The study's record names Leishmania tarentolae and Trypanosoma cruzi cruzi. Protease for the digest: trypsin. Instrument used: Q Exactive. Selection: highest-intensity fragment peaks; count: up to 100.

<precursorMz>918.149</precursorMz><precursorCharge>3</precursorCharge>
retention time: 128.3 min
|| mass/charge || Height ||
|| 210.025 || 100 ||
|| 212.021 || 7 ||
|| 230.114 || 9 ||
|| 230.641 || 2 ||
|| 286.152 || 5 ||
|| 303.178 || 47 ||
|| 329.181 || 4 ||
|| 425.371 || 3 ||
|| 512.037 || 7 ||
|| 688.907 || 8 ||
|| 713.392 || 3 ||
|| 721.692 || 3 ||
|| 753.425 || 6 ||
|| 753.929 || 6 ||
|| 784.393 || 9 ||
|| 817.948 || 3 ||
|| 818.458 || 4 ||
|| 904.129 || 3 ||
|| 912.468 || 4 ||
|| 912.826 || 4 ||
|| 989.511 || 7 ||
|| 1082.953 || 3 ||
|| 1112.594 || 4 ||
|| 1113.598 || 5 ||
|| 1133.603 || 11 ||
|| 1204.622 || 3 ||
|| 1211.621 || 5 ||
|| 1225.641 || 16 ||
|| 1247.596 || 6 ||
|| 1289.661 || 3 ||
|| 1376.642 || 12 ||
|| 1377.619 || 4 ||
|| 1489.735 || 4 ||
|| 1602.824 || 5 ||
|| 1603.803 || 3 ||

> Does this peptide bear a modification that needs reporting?
No.

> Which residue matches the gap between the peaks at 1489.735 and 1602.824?
The gap equals 113.089 and corresponds to leucine or isoleucine (L/I), which has a residue mass of 113.084.

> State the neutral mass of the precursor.
Subtract 1.00728 from the m/z and multiply the result by 3: 2751.425 Da.

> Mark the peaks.
230.114: b3, 286.152: y2-NH3, 303.178: y2, 329.181: b4, 688.907: y12^2, 713.392: b7, 753.425: y13^2, 753.929: y13^2 isotope, 784.393: y7, 817.948: y14^2, 912.468: p-NH3^3, 989.511: b9, 1112.594: b20^2, 1133.603: y10-NH3, 1225.641: b22^2, 1247.596: b11, 1289.661: b23^2, 1376.642: b12, 1489.735: b13, 1602.824: b14

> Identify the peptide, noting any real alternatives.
{"SAAVVERFEEEELLPRIPGTPEQR": 0.99}

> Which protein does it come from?
Uncharacterized protein (LtaPh_1301300, A0A640KC34, Leishmania tarentolae), residues 121 to 144.

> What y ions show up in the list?
y2, y7, y12, y13 and y14.

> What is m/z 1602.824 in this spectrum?
You are looking at b14 at m/z 1602.824, which corresponds to the first 14 residues (SAAVVERFEEEELL), charge 1+.